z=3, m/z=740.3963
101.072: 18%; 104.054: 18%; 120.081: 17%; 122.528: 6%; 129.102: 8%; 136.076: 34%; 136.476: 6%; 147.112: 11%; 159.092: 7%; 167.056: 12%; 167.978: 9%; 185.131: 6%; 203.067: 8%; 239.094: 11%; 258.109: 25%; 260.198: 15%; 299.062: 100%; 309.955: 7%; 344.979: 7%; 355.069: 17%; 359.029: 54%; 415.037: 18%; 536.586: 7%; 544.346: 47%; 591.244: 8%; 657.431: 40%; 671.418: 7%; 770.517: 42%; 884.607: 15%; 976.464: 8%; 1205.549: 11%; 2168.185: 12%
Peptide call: LYQSDGNAVQEMLILANVLK (prob. 90%)
Bond coverage: 6 of 19
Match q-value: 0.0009
Source protein: Intraflagellar transport protein A1 (Tb03.27F10.120, Q57WZ2)
Residues: 86-105
Precursor neutral mass: 2218.167 Da
What each peak is: 101.072 -> immonium Q; 104.054 -> immonium M; 129.102 -> y1-H2O; 136.076 -> immonium Y; 147.112 -> y1; 260.198 -> y2; 544.346 -> y5; 657.431 -> y6; 770.517 -> y7; 1205.549 -> b11

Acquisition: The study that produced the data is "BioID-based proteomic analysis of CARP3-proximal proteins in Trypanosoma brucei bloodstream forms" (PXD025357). The biological source of the sample is Trypanosoma brucei. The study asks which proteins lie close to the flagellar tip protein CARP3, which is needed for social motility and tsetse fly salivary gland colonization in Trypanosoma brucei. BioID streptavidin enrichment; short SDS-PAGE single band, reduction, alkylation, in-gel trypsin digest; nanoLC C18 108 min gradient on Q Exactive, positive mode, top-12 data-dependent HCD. The sample: material: cells; time: bloodstream form. Proteins were subjected to digestion with trypsin. Tandem mass spectra were obtained on Q Exactive. Multiply charged fragments may be listed at their singly charged m/z, since the data were charge-deconvoluted.